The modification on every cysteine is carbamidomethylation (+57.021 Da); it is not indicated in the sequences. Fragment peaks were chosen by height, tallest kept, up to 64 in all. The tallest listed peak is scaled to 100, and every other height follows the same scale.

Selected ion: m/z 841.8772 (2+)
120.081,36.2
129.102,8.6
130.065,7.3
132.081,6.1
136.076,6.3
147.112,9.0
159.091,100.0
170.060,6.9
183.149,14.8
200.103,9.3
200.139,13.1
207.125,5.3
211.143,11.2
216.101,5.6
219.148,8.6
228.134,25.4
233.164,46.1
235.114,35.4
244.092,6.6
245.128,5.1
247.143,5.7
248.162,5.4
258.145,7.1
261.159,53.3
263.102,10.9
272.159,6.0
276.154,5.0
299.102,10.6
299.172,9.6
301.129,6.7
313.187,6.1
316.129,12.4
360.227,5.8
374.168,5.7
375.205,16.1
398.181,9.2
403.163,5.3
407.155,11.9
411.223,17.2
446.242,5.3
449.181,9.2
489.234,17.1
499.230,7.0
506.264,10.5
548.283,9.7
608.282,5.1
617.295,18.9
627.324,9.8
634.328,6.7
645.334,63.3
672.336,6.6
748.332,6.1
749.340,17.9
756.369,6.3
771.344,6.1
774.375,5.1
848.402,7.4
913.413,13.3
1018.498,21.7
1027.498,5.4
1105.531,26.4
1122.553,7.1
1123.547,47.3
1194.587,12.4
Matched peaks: 147.112 [y_1 +K], 248.162 [y_2 +T], 411.223 [y_3 +Y], 548.283 [y_4 +H], 645.334 [y_5 +P], 774.375 [y_6 +E], 1018.498 [y_8 +PF], 1105.531 [y_9 +S], 263.102 [b_2 +DF], 449.181 [b_3 +W], 129.102 [y_1-H2O], 627.324 [y_5-H2O], 756.369 [y_6-H2O], 374.168 [internal-PFE], 398.181 [internal-PHY], 403.163 [internal-WES], 499.230 [internal-PHYT], 608.282 [internal-PFEPH], 771.344 [internal-PFEPHY], 120.081 [immonium F], 136.076 [immonium Y], 159.091 [immonium W]
Putative peptide: DFWESPFEPHYTK
Est. probability: 99%
Modified residues: none; Precursor error: -0.8 ppm; Matched intensity: 41%; Cleavages seen: 10 of 12; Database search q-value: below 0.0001; Neutral mass: 1681.740 Da

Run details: The sample comes from Schistosoma mansoni. Conditions of this sample: material: male head; time: adult, 45 days after mouse infection; sex: male. The digestion used trypsin.